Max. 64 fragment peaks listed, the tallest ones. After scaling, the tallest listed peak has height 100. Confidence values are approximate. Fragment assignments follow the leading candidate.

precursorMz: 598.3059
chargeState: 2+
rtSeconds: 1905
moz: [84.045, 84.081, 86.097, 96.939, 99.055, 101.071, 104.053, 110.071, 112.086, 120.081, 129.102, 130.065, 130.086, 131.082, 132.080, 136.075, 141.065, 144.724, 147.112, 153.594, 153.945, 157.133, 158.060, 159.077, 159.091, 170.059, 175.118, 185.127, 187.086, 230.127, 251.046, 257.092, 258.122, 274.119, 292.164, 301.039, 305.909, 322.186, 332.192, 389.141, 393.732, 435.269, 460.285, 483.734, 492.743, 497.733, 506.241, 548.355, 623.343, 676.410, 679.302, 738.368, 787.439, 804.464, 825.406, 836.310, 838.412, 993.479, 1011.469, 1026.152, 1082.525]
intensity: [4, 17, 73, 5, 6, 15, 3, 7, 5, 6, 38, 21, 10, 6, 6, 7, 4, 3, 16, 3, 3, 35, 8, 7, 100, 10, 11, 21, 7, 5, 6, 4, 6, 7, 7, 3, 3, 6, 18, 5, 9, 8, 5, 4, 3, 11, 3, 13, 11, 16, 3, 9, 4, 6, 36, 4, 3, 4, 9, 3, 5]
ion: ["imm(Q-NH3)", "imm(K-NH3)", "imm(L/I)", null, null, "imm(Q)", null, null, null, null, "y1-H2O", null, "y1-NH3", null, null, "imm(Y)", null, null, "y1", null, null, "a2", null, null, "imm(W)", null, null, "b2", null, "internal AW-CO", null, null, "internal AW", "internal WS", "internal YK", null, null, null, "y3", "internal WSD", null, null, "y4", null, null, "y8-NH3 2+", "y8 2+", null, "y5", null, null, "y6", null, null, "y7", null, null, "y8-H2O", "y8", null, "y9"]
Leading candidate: LAWSDYKGQK 99%
Modified residues: none
Elemental formula: C55H82N14O16
Precursor error: -5.1 ppm
Share of listed intensity explained: 69%
Bonds covered: 8 of 9
Protein: Orotate phosphoribosyltransferase (Modular protein) (NITMOv2_4557, A0A0K2GJ23)
Position in protein: 37-46
Organism: Nitrospira moscoviensis
Stretches of unproven order: G8-Q9

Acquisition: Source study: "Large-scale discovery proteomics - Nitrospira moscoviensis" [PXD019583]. The material is from Nitrospira moscoviensis. Proteolysis: trypsin. Data acquired on Q Exactive.